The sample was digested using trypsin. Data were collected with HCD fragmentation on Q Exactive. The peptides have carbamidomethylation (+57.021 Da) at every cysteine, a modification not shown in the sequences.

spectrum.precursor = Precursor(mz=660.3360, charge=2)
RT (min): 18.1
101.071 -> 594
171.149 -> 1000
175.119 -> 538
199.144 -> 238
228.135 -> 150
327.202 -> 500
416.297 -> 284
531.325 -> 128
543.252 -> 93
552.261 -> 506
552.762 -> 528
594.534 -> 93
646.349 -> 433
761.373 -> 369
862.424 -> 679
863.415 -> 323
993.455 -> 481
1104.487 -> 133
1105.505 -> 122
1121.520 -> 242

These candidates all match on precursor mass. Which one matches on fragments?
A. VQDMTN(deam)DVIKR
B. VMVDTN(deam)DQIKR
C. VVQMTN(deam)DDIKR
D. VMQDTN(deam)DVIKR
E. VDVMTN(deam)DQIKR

It's C: VVQMTN(deam)DDIKR.

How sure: 99%
Matched peaks:
- 175.119: y1
- 416.297: y3
- 531.325: y4
- 646.349: y5
- 761.373: y6
- 862.424: y7
- 993.455: y8
- 1121.520: y9
- 199.144: b2
- 327.202: b3
- 1104.487: y9-NH3
- 552.261: y9-H2O 2+
- 171.149: a2
- 228.135: int. VQ
- 101.071: immonium Q
- 552.762: y9-H2O 2+ 13C